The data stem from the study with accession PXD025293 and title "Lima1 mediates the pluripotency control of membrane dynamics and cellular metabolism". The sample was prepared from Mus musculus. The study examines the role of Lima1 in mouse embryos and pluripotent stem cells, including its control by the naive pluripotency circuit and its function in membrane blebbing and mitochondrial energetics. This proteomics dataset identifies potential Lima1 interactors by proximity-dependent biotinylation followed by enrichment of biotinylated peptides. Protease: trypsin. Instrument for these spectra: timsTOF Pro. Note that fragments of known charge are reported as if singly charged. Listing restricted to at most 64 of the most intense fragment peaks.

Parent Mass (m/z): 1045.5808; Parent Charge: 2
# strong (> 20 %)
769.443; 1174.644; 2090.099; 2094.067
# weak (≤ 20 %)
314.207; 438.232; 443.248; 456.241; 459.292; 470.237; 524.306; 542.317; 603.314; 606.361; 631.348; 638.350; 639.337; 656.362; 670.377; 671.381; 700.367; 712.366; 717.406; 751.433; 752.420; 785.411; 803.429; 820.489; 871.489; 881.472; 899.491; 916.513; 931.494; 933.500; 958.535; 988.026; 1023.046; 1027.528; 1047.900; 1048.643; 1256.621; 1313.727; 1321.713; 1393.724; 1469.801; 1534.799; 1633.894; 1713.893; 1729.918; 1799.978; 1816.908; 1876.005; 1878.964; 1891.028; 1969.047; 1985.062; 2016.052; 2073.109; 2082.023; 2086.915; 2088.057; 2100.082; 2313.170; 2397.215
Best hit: SLLEVNLFPQETLFLQAK, probability 0.99
Modified residues: none | Molecular formula: C98H156N22O28 | Calculated mass: 2089.1459 Da | Precursor mass error: +0.5 ppm | Explained intensity: 40% | Bonds covered: 9 of 17 | Species: Mus musculus
Assignments: 314.207 is b3, 443.248 is b4, 456.241 is int(LEVN), 459.292 is y4, 524.306 is b5-H2O, 542.317 is b5, 606.361 is y5, 638.350 is b6-H2O, 639.337 is b6-NH3, 656.362 is b6, 751.433 is b7-H2O, 752.420 is b7-NH3, 769.443 is b7, 820.489 is y7, 899.491 is b8-NH3, 916.513 is b8, 1174.644 is y10, 1321.713 is y11